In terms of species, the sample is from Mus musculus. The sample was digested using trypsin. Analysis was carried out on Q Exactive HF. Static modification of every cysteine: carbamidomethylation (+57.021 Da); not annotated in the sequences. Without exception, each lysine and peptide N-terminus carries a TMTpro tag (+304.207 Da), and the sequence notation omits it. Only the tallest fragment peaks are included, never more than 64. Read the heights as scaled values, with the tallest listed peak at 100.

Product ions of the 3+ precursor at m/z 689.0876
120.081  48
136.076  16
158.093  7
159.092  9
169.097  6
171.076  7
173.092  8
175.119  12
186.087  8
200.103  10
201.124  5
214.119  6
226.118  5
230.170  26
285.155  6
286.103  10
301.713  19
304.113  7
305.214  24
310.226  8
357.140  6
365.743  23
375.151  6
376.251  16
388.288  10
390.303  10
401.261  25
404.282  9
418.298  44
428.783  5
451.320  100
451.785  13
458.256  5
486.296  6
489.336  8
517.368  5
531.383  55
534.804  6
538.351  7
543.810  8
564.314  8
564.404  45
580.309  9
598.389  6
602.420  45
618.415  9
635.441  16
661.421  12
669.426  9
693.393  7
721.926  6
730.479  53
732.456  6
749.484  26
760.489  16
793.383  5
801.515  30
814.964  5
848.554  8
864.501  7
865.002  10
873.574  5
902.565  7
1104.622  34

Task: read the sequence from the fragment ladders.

Precursor m/z 689.0876 at 3+ works out to 2064.241 Da neutral mass.

y ladder, read from the C-terminal end, beginning with water plus a proton (19.018):
y1 451.320: +432.302 = K(+304.21)
y2 564.404: +113.084 = L/I
y3 635.441: +71.037 = A
y4 749.484: +114.043 = N
y5 848.554: +99.070 = V
Taking the last y ion from MH+ leaves 1216.69 = a gap, left open

b ladder, starting at 1.007 for a proton, read from the N-terminus:
b1 418.298: +417.291 = L/I with the terminal +304.21
b2 531.383: +113.085 = L/I
b3 602.420: +71.037 = A
b4 730.479: +128.059 = Q
b5 801.515: +71.036 = A
b6 902.565: +101.050 = T
b8 1104.622: +202.057 = tentatively D + S, order unknown

From b 1104.622, y 848.554 and the neutral mass: 113.08 = L/I

Sequence with mass gaps: LLAQAT[gap 202.057]LVNALK. Any L could be I.

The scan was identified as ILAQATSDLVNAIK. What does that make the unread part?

202.057 Da is SD, whose residues add up to 202.059.
The whole peptide comes to 2064.244 Da, against 2064.241 measured.

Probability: 0.99
Assignments:
int NA-CO 158.093
int AT 173.092
int NA 186.087
int AQ 200.103
int VN 214.119
int VNA 285.155
int TSD-H2O 286.103
int TSD 304.113
intact tag 305.214
int ATSD 375.151
a1 390.303
b1 418.298
y1 451.320
b2 531.383
y2 564.404
b3 602.420
y3-NH3 618.415
y3 635.441
b4 730.479
y4-NH3 732.456
y4 749.484
b5 801.515
y5 848.554
b6 902.565
b8 1104.622